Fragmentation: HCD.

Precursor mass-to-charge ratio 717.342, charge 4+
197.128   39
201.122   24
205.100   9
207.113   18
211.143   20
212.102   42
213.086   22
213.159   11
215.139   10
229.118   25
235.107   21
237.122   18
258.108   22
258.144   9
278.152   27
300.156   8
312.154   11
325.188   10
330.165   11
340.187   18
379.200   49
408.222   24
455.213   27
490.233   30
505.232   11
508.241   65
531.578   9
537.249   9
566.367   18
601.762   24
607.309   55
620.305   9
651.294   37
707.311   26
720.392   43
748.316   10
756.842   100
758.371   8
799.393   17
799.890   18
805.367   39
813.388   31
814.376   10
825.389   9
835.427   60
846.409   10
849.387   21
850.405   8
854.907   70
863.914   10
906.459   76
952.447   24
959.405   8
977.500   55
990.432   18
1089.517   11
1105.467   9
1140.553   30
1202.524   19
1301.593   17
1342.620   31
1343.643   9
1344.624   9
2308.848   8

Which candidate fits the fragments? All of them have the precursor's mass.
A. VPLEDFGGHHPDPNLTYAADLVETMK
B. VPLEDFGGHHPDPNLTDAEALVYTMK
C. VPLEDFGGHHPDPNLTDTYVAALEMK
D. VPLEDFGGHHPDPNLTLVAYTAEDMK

The answer is VPLEDFGGHHPDPNLTYAADLVETMK, option A. Matches (b and y ions) = 18 for A, 12 for B, 11 for C and 12 for D.

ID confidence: 0.90
Identified fragments:
b2	197.128
internal-DL-CO	201.122
internal-YA-CO	207.113
internal-PL	211.143
internal-PN	212.102
internal-PD	213.086
internal-LV	213.159
internal-LT	215.139
internal-DL	229.118
internal-YA	235.107
internal-AAD	258.108
y2	278.152
internal-ADL	300.156
internal-VET-H2O	312.154
internal-PNL	325.188
internal-VET	330.165
internal-PLE	340.187
y3	379.200
internal-PLED	455.213
y4-H2O	490.233
internal-LEDF	505.232
y4	508.241
y5	607.309
b12++	651.294
y6	720.392
b14++	756.842
b7	758.371
b15++	813.388
y7	835.427
b16-H2O++	854.907
b16++	863.914
y8	906.459
b9	952.447
y9	977.500
b10	1089.517
y10	1140.553
b12	1301.593